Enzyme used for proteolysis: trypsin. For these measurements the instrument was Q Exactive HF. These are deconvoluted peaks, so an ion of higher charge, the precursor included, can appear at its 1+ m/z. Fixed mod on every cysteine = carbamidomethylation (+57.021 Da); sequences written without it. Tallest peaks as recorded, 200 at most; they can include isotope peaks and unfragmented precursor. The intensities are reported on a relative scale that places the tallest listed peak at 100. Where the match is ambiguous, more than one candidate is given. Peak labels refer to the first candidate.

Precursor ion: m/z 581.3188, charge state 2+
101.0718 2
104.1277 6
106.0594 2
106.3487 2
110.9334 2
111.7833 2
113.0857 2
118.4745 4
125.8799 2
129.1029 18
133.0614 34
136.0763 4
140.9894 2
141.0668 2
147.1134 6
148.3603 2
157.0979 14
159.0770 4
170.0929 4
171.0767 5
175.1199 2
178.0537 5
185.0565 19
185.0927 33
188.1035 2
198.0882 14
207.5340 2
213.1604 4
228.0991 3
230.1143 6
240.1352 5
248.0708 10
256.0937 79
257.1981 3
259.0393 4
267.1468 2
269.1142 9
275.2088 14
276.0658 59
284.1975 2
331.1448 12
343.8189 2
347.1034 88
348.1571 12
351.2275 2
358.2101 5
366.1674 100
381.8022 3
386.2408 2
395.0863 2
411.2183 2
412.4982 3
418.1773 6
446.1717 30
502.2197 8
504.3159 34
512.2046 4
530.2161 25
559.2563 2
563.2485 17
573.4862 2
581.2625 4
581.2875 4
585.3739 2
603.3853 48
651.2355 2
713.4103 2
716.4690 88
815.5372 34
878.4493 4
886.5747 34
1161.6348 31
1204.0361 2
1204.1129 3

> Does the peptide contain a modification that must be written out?
No, nothing to report.

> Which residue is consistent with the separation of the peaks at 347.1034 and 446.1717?
It works out to 99.0683, which fits valine (V) (residue mass 99.0684).

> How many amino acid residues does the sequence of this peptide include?
It has 10 residues.

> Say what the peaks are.
147.1134	y1
275.2088	y2
504.3159	y4
603.3853	y5
716.4690	y6
815.5372	y7
886.5747	y8
276.0658	b2
347.1034	b3
446.1717	b4
559.2563	b5
129.1029	y1-H2O
257.1981	y2-H2O
386.2408	y3-NH3
585.3739	y5-H2O
248.0708	a2
418.1773	a4
1161.6348	precursor
213.1604	int. VI
230.1143	int. TQ
284.1975	int. AVI
331.1448	int. CAV
358.2101	int. TQK
101.0718	Q immonium

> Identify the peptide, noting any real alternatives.
DCAVIVTQKK (confidence 99%)

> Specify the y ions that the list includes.
y1, y2, y4, y5, y6, y7 and y8.